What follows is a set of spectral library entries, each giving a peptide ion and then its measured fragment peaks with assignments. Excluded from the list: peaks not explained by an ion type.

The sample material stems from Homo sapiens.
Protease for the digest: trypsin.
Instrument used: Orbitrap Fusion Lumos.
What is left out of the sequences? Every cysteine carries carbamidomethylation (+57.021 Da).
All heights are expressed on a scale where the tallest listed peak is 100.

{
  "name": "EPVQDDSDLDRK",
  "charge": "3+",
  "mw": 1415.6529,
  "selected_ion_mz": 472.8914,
  "mz": [129.1024, 147.1131, 175.0717, 185.0559, 199.1081, 203.0665, 209.0924, 227.1029, 228.1347, 231.0615, 244.0933, 266.1668, 303.2145, 323.6803, 325.1877, 359.1199, 367.1962, 400.2314, 418.2414, 424.7094, 429.8781, 482.2239, 531.3259, 537.2476, 537.7410, 546.2522, 595.7873, 646.3518, 733.3854, 848.4123, 963.4377, 1074.4707],
  "intensity": [6, 7, 5, 5, 6, 9, 60, 5, 13, 6, 5, 13, 31, 6, 8, 6, 21, 5, 22, 17, 7, 25, 29, 39, 100, 23, 18, 24, 18, 14, 18, 7],
  "ann": ["y1-H2O", "y1", "int(DS-CO)", "int(DS-H2O)", "a2", "int(DS)", "b2-H2O", "b2", "int(VQ)", "int(DD)", "int(QD)", "y4²⁺", "y2", "y5²⁺", "int(PVQ)", "int(QDD)", "y6²⁺", "y3-H2O", "y3", "y7²⁺", "y11³⁺", "y8²⁺", "y4", "y9-H2O²⁺", "y9-NH3²⁺", "y9²⁺", "y10²⁺", "y5", "y6", "y7", "y8", "y9-NH3"]
}
Reliability: 99%

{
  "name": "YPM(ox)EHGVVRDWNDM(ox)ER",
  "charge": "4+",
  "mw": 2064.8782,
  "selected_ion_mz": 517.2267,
  "mz": [110.0710, 136.0759, 175.1191, 233.1281, 245.0954, 286.1517, 304.1614, 374.1382, 387.1989, 451.1976, 456.2061, 476.4612, 476.7132, 501.2274, 510.5681, 602.5964, 634.9462, 664.8215, 696.8200, 733.3504, 765.3505, 797.8721, 802.3510, 821.3646, 829.8718, 871.3903, 903.3875],
  "intensity": [3, 100, 6, 3, 9, 2, 3, 5, 7, 5, 3, 12, 10, 4, 9, 12, 73, 17, 21, 11, 16, 16, 2, 2, 14, 11, 4],
  "ann": ["immonium H", "immonium Y", "y1", "a2", "int(PM(ox))", "y2-H2O", "y2", "int(PM(ox)E)", "y3-CH4SO", "y3", "b8-H2O²⁺", "y15⁴⁺", "y15⁴⁺+i", "prec-CH4SO⁴⁺", "y12³⁺", "y14³⁺", "y15³⁺", "y11-CH4SO²⁺", "y11²⁺", "y12-CH4SO²⁺", "y12²⁺", "y13-CH4SO²⁺", "y6-CH4SO", "y13-NH3²⁺", "y13²⁺", "y14-CH4SO²⁺", "y14²⁺"]
}
Reliability: 99%